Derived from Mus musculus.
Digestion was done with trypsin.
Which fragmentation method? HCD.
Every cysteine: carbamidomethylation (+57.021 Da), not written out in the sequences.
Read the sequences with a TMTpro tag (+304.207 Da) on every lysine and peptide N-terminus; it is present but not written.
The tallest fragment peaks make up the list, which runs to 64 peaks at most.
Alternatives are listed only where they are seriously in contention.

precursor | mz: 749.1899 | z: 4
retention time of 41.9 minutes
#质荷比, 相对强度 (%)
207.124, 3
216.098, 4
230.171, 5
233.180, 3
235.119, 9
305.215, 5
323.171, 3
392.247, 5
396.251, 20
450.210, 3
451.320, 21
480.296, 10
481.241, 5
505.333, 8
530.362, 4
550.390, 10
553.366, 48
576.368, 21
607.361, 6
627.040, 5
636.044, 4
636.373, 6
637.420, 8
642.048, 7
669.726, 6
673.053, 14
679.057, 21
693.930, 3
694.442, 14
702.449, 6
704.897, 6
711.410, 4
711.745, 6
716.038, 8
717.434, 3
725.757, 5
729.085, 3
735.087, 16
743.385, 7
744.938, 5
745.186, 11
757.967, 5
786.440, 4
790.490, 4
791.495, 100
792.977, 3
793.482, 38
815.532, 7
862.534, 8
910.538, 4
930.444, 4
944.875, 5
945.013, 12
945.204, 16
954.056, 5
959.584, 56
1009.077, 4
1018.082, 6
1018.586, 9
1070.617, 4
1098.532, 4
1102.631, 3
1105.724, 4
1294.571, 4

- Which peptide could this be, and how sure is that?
  SLAPKPPSQAPHSQPAPGSVK (prob. 99%)

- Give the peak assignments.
  internal-PH-CO at 207.124 | internal-SQ at 216.098 | internal-PH at 235.119 | tag ion at 305.215 | internal-PAPG at 323.171 | b1 at 392.247 | y5²⁺ at 396.251 | internal-PHSQ at 450.210 | y1 at 451.320 | y7²⁺ at 480.296 | internal-PPSQA at 481.241 | b2 at 505.333 | internal-PK at 530.362 | y2 at 550.390 | b5²⁺ at 553.366 | b3 at 576.368 | b12³⁺ at 607.361 | b13³⁺ at 636.373 | y3 at 637.420 | b14³⁺ at 679.057 | b8²⁺ at 693.930 | y4 at 694.442 | y11²⁺ at 704.897 | b15³⁺ at 711.410 | b15³⁺ iso1 at 711.745 | b16³⁺ at 735.087 | parent-NH3⁴⁺ at 744.938 | parent-NH3⁴⁺ iso1 at 745.186 | b9²⁺ at 757.967 | b18³⁺ at 786.440 | y5 at 791.495 | b10²⁺ at 793.482 | y6 at 862.534 | b12²⁺ at 910.538 | y16²⁺ at 945.013 | b13²⁺ at 954.056 | y7 at 959.584 | b14-H2O²⁺ at 1009.077 | b14²⁺ at 1018.082 | b14²⁺ iso1 at 1018.586 | y8-NH3 at 1070.617 | b5 at 1105.724

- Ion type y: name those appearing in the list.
  y1, y2, y3, y4, y5, y6, y7, y11 and y16.

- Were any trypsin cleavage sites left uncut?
  None present.